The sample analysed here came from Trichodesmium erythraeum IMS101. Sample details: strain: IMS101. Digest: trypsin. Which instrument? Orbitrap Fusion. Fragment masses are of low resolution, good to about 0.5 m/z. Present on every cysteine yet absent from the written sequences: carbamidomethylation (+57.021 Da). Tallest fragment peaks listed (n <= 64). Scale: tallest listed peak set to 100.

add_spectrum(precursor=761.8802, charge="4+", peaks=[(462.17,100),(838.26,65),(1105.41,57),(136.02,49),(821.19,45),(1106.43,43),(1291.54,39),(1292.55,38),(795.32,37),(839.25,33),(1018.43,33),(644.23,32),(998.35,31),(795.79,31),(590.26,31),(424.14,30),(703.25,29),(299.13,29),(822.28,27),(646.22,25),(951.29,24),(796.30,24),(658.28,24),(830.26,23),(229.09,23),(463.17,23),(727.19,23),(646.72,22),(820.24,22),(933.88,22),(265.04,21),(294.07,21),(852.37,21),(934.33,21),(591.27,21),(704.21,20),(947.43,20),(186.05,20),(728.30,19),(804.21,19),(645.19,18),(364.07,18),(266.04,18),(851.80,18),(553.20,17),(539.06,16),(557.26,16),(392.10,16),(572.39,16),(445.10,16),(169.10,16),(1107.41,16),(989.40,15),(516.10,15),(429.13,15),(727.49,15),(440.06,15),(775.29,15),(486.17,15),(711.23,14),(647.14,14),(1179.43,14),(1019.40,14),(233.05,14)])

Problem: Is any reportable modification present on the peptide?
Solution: Yes. To be listed: oxidation on M1.

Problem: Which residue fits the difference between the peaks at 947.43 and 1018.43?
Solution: Observed 71.00, residue mass 71.04, matched to alanine (A).

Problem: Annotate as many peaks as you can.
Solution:
136.02 immonium Y
233.05 a2
294.07 y2
364.07 y6^2
424.14 b3
445.10 y4-NH3
462.17 y4
463.17 y4 13C
539.06 b4
553.20 y10^2
590.26 y5
646.22 y11^2
727.19 y6
795.32 y14^2
820.24 b7-H2O
821.19 b14^2 or b7-NH3
838.26 b7
839.25 b7 13C
852.37 y15^2
933.88 y16^2
934.33 b8-NH3
947.43 y8
951.29 b8
998.35 y17^2
1018.43 y9
1019.40 y9 13C
1105.41 y10
1106.43 y10 13C
1179.43 b10
1291.54 y11
1292.55 y11 13C

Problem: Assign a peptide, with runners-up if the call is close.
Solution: M(ox)LYDNGQIVEYLANLWSAGYHKPAFK
Conf.: 99%
Alternative assignments: n/a

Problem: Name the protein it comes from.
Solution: Spermatogenesis-associated protein 20-like TRX domain-containing protein (Tery_0863, Q117Q5), residues 265 to 290.

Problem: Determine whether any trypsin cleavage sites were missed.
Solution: Missed sites: 0.

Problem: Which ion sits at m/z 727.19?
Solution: mz=727.19; ion=y6; description=the last 6 residues (HKPAFK), charge 1+